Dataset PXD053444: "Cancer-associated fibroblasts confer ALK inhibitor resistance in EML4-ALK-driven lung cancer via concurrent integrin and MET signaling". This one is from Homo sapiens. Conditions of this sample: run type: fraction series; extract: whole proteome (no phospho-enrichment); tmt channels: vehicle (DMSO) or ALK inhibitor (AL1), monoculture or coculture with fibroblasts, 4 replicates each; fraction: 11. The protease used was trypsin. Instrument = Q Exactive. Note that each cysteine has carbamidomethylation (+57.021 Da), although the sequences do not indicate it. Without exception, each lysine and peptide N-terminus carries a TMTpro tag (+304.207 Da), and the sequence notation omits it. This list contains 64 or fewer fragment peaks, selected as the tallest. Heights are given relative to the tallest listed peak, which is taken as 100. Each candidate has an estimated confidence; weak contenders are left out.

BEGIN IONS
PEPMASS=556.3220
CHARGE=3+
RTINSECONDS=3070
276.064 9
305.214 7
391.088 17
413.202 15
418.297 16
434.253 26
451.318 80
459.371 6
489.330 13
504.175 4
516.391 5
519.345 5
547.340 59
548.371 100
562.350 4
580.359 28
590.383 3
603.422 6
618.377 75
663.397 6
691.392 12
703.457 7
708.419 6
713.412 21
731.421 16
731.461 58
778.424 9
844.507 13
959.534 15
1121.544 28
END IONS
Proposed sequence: EIPSLDQEK
P(correct): 99%
Modified residues: only the fixed ones; Elemental formula: C61[13C]14H125N13[15N]4O24; Error: +0.4 ppm; Bonds covered: 7 of 8; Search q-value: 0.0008; Source protein: Latent-transforming growth factor beta-binding protein 1 (LTBP1, Q14766); Location: 807-815; Neutral mass: 1665.944 Da
Fragment annotation:
  451.318 y(1)
  547.340 b(2)
  580.359 y(2)
  434.253 b(1)
  713.412 b(4)-18
  731.421 b(4)
  959.534 b(6)
  413.202 PSLD internal
  844.507 b(5)
  691.392 y(3)-17
  305.214 intact tag
  708.419 y(3)
  519.345 a(2)
  562.350 y(2)-18
Probably mixed in: IAELCDDPK [z=3] - b(2) 489.330, y(2) 548.371, b(3) 618.377, y(3) 663.397, b(4) 731.461, y(4) 778.424, b(7) 1121.544